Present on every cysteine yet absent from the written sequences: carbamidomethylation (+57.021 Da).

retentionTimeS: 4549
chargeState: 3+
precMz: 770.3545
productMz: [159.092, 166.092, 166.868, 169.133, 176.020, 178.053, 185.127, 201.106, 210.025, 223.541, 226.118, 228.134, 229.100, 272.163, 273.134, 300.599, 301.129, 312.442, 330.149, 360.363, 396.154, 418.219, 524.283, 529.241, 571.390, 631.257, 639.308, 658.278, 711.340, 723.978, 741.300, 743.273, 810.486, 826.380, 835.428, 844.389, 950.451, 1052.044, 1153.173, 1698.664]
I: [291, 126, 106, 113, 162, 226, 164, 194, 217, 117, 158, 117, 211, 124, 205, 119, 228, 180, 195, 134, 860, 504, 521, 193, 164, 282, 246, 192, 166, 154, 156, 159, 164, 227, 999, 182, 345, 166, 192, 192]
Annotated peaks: 185.127 is y_1 +R[Label:13C(6)15N(4)] | 524.283 is y_4 +QNP | 639.308 is y_5 +D | 835.428 is y_7 +PV | 418.219 is y_7++ | 950.451 is y_8 +D | 301.129 is b_2 +HY | 529.241 is b_4 +DL | 658.278 is b_5 +E | 844.389 is b_7 +SV | 273.134 is a_2 | 201.106 is internal PM-CO | 229.100 is internal PM | 330.149 is internal PMT | 631.257 is internal PMTWD | 159.092 is W immonium
Candidate: HYDLESVPMTWDPVDQNPR[Label:13C(6)15N(4)] (99%)
PTMs: a heavy SILAC label on R19; Mass error: -1.8 ppm; Matched intensity: 52%; Backbone bonds with an ion: 9 of 18; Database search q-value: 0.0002; Species: Homo sapiens; Measured neutral mass: 2308.042 Da; Residues whose order the peaks leave open: H1-Y2, D3-L4, S6-V7, P8-W11, P13-V14, Q16-P18

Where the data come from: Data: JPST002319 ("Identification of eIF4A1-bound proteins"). The sample originates from Homo sapiens. Conditions of this sample: strain: HEK293; material: cells; extract: streptavidin pulldown; silac mix: light naive cells vs heavy SBP-tagged eIF4A1-expressing cells. The sample was digested using trypsin. The peptides were measured on Q Exactive.